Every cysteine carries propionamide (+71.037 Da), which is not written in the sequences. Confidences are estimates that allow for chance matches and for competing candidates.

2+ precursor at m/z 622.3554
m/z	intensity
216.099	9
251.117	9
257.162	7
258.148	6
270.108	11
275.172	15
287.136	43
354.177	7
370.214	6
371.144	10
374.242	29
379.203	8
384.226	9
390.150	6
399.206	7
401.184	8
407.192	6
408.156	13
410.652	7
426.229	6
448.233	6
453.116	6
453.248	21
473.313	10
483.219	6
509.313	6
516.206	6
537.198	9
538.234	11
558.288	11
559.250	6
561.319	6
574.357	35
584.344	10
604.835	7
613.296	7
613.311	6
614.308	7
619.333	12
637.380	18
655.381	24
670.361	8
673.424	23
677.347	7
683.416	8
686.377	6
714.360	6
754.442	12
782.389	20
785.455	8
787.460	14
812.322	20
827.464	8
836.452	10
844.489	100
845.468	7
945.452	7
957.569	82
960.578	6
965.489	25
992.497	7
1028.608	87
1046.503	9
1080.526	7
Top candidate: SQALGNVTVVQK
Estimated probability: 99%
Intensity explained: 53%
Bonds covered: 9 of 11
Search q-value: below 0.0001
Source protein: ATP-dependent (S)-NAD(P)H-hydrate dehydratase (NAXD, Q8IW45)
Residues: 235-246
Neutral mass: 1242.696 Da
Specificity: one end was not made by the enzyme
Order not fixed by the main ion series: S1-Q2, Q11-K12
Marked peaks: y2+ (275.172), y3+ (374.242), y4+ (473.313), y5+ (574.357), y6+ (673.424), y7+ (787.460), y8+ (844.489), y9+ (957.569), y10+ (1028.608), b2+ (216.099), b3+ (287.136), b7+ (670.361), y2-H2O+ (257.162), y2-NH3+ (258.148), y8-NH3+ (827.464), b3-NH3+ (270.108), internal-LGNV (384.226)

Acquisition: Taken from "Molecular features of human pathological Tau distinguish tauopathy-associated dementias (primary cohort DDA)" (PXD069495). Biological source: Homo sapiens. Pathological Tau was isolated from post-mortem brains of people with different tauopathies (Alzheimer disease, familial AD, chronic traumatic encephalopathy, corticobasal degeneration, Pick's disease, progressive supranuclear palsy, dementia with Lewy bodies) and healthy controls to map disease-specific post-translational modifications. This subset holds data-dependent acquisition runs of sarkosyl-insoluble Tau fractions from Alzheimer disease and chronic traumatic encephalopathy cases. Experimental condition: material: cerebral cortex; clinical group: chronic traumatic encephalopathy; extract: sarkosyl-insoluble fraction. The proteins had been digested by trypsin. The mass spectrometer used for acquisition was timsTOF Pro.